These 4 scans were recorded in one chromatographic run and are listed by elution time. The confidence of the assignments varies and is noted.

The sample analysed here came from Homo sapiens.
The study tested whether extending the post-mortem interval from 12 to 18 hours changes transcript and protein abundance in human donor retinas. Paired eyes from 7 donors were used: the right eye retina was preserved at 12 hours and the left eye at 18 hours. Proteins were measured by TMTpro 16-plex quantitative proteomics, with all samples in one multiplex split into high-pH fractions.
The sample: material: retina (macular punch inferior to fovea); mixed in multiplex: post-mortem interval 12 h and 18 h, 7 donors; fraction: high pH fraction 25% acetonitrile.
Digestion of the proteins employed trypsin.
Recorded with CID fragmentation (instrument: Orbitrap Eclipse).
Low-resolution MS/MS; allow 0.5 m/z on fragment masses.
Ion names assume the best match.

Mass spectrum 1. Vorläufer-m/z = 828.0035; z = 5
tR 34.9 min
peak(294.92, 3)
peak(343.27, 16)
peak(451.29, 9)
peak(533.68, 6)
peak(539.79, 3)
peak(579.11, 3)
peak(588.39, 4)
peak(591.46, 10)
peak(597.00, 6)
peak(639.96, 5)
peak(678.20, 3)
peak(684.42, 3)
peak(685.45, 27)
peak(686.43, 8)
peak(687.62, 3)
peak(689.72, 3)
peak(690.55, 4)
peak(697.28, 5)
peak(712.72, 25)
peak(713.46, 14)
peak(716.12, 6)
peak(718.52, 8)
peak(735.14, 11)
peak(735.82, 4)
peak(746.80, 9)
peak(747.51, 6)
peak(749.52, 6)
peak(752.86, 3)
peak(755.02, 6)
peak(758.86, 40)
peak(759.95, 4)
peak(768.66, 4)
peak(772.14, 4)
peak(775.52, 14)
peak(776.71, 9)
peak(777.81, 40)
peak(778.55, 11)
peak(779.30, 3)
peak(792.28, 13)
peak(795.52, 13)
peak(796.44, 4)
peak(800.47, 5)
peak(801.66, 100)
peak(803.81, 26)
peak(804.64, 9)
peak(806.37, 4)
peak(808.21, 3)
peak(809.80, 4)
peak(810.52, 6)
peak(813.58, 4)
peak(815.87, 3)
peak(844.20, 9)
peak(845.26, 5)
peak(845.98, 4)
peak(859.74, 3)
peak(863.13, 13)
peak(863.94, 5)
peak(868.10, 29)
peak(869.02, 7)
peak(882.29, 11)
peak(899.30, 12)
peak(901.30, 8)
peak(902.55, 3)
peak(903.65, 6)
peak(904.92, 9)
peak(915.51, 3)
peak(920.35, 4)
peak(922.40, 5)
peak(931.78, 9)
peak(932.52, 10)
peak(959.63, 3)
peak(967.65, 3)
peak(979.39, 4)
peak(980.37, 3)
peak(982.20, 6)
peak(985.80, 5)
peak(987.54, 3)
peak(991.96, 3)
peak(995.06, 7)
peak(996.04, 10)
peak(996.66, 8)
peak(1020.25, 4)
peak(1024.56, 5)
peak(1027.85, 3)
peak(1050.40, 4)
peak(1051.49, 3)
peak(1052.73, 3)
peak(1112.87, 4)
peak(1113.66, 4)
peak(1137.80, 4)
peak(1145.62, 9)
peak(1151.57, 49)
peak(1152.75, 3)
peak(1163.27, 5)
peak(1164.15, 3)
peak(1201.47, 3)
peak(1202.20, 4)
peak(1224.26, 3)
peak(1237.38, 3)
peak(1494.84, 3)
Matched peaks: 451.29 = y1 +K(tmtpro), 588.39 = y2 +H, 685.45 = y3 +P, 343.27 = y3^2, 800.47 = y4 +D, 915.51 = y5 +D, 746.80 = y11^2, 775.52 = y12^2 +G, 803.81 = y13^2 +G, 868.10 = y15^2 +AG, 967.65 = y18^2 +AGA, 996.04 = y19^2 +G, 778.55 = y25^3, 1224.26 = y27^2 +GG, 904.92 = y29^3 +QH, 591.46 = b5^2, 712.72 = b8^2 +AGD, 735.14 = b19^3, 758.86 = b20^3 +A, 777.81 = b21^3 +G, 801.66 = b22^3 +A, 844.20 = b24^3 +AG, 863.13 = b25^3 +G, 882.29 = b26^3 +G, 1151.57 = b34^3, 686.43 = y3 M+1
Shortlist:
- (tmtpro)-LK(tmtpro)TDN(deam)AGDQHGGGGGGGGGAGAAGGGGGGENYDDPHK(tmtpro) (confidence 85%)
- none of these (confidence 15%)
Modifications: a TMTpro tag on the N-terminus, a TMTpro tag on K2, deamidation on N5 and a TMTpro tag on K37 | Chemical formula: C152[13C]21H266N48[15N]6O63 | Precursor mass error: +0.3 ppm | Share of listed intensity explained: 57% | Residues the ladder does not order: L1-N5, A6-D8, Q9-H10, A23-G24, G27-Y32

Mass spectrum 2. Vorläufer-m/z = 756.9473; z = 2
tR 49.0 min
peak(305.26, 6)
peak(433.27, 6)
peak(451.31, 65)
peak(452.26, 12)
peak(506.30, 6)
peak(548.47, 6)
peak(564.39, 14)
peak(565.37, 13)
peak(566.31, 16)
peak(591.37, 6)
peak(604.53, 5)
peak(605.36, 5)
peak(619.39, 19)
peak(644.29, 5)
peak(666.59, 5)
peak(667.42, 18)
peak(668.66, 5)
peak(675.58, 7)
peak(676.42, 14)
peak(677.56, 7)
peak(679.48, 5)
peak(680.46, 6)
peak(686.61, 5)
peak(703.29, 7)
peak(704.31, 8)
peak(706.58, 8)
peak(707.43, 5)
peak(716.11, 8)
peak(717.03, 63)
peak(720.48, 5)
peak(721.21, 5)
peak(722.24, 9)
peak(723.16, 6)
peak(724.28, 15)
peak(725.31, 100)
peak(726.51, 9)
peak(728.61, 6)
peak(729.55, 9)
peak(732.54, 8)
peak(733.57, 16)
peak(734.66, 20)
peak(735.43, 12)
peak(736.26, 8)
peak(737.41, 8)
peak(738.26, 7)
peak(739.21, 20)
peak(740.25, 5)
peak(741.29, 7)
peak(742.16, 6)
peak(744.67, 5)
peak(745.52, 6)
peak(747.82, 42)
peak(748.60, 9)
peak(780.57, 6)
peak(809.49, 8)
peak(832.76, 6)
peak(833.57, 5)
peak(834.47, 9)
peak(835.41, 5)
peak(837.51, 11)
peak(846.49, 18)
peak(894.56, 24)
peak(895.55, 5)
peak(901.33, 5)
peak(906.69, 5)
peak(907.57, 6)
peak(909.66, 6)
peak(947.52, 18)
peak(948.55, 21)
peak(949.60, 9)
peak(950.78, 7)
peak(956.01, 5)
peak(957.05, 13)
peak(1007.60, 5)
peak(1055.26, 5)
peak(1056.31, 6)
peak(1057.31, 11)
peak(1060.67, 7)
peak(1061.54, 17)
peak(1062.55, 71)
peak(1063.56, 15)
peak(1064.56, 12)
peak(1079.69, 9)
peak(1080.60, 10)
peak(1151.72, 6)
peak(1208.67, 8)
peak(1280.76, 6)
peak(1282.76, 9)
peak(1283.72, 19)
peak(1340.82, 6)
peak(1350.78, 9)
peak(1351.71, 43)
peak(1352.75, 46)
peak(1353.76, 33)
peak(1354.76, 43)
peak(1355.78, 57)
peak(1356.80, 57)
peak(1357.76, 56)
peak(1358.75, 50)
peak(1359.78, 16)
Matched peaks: 451.31 = y1 +K(tmtpro), 566.31 = y2 +D, 667.42 = y3 +T, 780.57 = y4 +L, 837.51 = y5 +G, 894.56 = y6 +G, 1007.60 = y7 +L, 1151.72 = y9 +SG, 506.30 = b3 +(tmtpro)-GSG, 619.39 = b4 +L, 676.42 = b5 +G, 846.49 = b7 +GL, 947.52 = b8 +T, 1062.55 = b9 +D, 433.27 = y1-H2O, 591.37 = a4, 747.82 = precursor-H2O^2, 452.26 = y1 M+1, 677.56 = b5 M+1, 895.55 = y6 M+1, 1063.56 = b9 M+1
Shortlist:
- (tmtpro)-GSGLGGLTDK(tmtpro) (confidence 99%)
Modifications: a TMTpro tag on the N-terminus and a TMTpro tag on K10 | Chemical formula: C53[13C]14H115N13[15N]4O21 | Precursor mass error: -0.3 ppm | Share of listed intensity explained: 26% | Residues the ladder does not order: S2-G3

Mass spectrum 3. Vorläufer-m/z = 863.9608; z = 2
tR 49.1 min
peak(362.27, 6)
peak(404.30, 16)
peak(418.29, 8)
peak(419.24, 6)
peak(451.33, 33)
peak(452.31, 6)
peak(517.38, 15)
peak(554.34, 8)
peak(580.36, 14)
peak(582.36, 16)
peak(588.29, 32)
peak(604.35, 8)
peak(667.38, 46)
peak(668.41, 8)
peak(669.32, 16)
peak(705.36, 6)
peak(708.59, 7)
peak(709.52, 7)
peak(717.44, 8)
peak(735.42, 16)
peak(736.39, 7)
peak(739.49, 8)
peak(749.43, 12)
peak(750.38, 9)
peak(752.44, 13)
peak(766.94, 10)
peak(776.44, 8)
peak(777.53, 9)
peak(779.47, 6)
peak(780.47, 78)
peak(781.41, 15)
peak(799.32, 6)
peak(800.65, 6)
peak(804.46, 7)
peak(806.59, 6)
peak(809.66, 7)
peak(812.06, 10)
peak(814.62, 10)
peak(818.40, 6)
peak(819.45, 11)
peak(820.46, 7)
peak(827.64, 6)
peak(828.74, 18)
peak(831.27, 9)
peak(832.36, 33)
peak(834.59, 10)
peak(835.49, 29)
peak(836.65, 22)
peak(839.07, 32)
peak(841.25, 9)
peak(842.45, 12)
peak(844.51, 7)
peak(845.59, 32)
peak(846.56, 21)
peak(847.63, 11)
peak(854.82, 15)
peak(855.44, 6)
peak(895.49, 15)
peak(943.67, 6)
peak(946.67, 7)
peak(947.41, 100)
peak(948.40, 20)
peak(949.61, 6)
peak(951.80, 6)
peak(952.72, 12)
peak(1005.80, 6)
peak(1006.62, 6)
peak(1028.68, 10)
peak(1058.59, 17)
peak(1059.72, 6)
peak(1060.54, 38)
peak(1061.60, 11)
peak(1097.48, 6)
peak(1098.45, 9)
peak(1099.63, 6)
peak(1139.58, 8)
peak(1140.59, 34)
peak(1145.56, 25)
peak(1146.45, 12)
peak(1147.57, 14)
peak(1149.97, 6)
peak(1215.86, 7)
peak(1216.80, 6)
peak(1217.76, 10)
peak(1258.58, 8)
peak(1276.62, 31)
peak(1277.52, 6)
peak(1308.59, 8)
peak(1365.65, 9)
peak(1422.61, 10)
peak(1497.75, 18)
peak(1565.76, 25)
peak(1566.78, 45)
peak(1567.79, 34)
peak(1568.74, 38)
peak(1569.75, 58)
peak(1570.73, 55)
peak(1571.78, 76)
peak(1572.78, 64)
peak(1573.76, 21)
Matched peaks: 451.33 = y1 +K(tmtpro), 580.36 = y2 +E, 667.38 = y3 +S, 780.47 = y4 +I, 895.49 = y5 +D, 1058.59 = y6 +Y, 1145.56 = y7 +S, 1308.59 = y8 +Y, 1365.65 = y9 +G, 362.27 = b1 +(tmtpro)-G, 419.24 = b2 +G, 582.36 = b3 +Y, 669.32 = b4 +S, 832.36 = b5 +Y, 947.41 = b6 +D, 1060.54 = b7 +I, 1147.57 = b8 +S, 1276.62 = b9 +E, 1258.58 = b9-H2O, 554.34 = a3, 804.46 = a5, 854.82 = precursor-H2O^2, 452.31 = y1 M+1, 668.41 = y3 M+1, 781.41 = y4 M+1, 948.40 = b6 M+1, 1059.72 = y6 M+1, 1061.60 = b7 M+1, 1146.45 = y7 M+1, 1277.52 = b9 M+1
Shortlist:
- (tmtpro)-GGYSYDISEK(tmtpro) (confidence 99%)
Modifications: a TMTpro tag on the N-terminus and a TMTpro tag on K10 | Chemical formula: C65[13C]14H121N13[15N]4O25 | Precursor mass error: -0.0 ppm | Share of listed intensity explained: 36% | Residues the ladder does not order: none

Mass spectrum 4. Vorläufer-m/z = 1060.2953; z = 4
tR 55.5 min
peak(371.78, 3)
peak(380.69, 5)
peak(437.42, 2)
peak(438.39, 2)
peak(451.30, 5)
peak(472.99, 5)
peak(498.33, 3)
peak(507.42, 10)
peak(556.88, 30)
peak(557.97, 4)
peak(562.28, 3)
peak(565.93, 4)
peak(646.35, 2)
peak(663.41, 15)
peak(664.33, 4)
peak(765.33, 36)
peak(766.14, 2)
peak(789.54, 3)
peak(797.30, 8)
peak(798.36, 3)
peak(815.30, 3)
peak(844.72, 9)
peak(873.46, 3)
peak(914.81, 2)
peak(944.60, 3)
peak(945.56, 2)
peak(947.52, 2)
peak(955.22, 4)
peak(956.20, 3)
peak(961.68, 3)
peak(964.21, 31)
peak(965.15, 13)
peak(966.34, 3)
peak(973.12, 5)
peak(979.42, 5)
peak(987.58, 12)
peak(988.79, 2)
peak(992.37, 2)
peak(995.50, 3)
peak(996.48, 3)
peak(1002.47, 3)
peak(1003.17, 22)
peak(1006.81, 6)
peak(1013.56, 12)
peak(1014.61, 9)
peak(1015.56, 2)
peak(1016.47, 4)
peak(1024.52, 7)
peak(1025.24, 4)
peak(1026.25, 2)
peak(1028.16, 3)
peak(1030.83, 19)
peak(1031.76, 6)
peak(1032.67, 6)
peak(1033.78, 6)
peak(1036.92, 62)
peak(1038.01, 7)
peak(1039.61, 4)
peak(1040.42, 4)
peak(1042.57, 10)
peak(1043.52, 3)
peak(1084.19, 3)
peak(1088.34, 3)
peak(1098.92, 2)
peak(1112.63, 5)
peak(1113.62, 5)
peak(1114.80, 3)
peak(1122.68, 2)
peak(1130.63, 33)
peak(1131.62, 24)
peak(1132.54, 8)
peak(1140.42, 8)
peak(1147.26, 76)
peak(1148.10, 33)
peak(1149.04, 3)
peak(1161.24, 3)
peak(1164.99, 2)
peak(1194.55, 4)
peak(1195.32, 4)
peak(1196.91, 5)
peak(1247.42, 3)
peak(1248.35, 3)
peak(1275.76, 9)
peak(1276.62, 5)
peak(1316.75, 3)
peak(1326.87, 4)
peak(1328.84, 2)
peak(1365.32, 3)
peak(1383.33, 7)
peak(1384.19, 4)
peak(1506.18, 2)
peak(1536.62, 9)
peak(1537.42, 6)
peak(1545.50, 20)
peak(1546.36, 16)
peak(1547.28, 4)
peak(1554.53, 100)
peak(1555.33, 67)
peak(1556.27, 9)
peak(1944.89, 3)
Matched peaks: 451.30 = y1 +K(tmtpro), 1147.26 = y15^2, 1275.76 = y18^2 +GTV, 1383.33 = y20^2 +NT, 1554.53 = y24^2, 1036.92 = y24^3, 663.41 = b4, 873.46 = b6 +PI, 944.60 = b7 +A, 1130.63 = b9 +SV, 973.12 = b18^2, 1545.50 = y24-H2O^2, 1013.56 = b8-H2O, 1112.63 = b9-H2O, 964.21 = b18-H2O^2, 844.72 = b15^2 or y18-H2O^3, 1030.83 = y24-H2O^3 or y24-NH3^3, 664.33 = b4 M+1, 945.56 = b7 M+1, 1014.61 = b8-H2O M+1, 1131.62 = b9 M+1
Shortlist:
- (tmtpro)-TVGTPIASVPGSTNTGTVPGSEK(tmtpro)DSDSM(ox)ETEEK(tmtpro) via the M+1 peak (confidence 75%)
- (tmtpro)-TVGTPIASVPGSTNTGTVP(ox)GSEK(tmtpro)DSDSMETEEK(tmtpro) via the M+1 peak (confidence 25%)
The doubt is over which residue is modified.